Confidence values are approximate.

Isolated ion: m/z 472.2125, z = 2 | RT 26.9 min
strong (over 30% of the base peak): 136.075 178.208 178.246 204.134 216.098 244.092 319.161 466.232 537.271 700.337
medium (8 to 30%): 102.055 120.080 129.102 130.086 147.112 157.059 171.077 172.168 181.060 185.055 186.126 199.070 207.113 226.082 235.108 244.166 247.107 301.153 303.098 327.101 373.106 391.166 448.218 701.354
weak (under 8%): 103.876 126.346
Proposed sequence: NEYAFDGK (firm, 99%)
Modified residues: none
Chemical formula: C42H58N10O15
Matched intensity: 67%
Cleavages seen: 6 of 7
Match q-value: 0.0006
Source protein: Uncharacterized protein (I4F81_012472, A0ACC3CIR9)
Precursor neutral mass: 942.410 Da
Termini: one end was not made by the enzyme
Stretches of unproven order: N1-E2
Peak annotations: immonium E (102.055), immonium F (120.080), y1-H2O+ (129.102), y1-NH3+ (130.086), immonium Y (136.075), y1+ (147.112), y2+ (204.134), YA-CO internal (207.113), a2+ (216.098), b2-H2O+ (226.082), YA internal (235.108), b2+ (244.092), y3-H2O+ (301.153), y3+ (319.161), y4-H2O+ (448.218), y4+ (466.232), y5+ (537.271), y6+ (700.337)

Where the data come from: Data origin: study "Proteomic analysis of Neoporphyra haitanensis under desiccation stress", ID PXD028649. Source organism: Pyropia haitanensis. The sample: material: thalli; treatment: desiccation to 5% relative water content. The proteins had been digested by trypsin. Setup: Orbitrap Fusion Lumos, HCD.